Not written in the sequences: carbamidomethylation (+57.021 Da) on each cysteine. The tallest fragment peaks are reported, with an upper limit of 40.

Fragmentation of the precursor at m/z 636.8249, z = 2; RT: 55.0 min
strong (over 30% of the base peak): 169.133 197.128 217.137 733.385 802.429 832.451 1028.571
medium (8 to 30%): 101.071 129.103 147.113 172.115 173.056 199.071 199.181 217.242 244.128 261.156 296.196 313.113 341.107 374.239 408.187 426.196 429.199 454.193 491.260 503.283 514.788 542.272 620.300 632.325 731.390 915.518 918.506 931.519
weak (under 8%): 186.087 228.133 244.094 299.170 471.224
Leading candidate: N(deam)GANLAVEEINK, 95%
Mods: deamidation on N1
Chemical formula: C53H89N15O21
Calculated monoisotopic mass: 1271.6357 Da
Error: -0.4 ppm
Share of listed intensity explained: 30%
Backbone bonds with an ion: 10 of 11
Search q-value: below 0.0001
Organism: Streptococcus mutans
Measured neutral mass: 1271.635 Da
Explained peaks:
129.103 y1-H2O
147.113 y1
173.056 b2
244.094 b3
244.128 y2-NH3
261.156 y2
299.170 int. ANL
341.107 b4-NH3
374.239 y3
429.199 int. AVEE
454.193 b5-NH3
471.224 b5
503.283 y4
632.325 y5
731.390 y6
802.429 y7
915.518 y8

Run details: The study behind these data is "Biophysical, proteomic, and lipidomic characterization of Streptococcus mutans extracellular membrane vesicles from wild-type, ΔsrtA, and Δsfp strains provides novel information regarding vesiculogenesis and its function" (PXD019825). The sample material stems from Streptococcus mutans serotype C. Experimental condition: material: cytoplasmic membrane; medium: Terleckyj defined medium; genotype: sfp deletion. Proteins were digested with trypsin. Mass spectrometer: Q Exactive HF.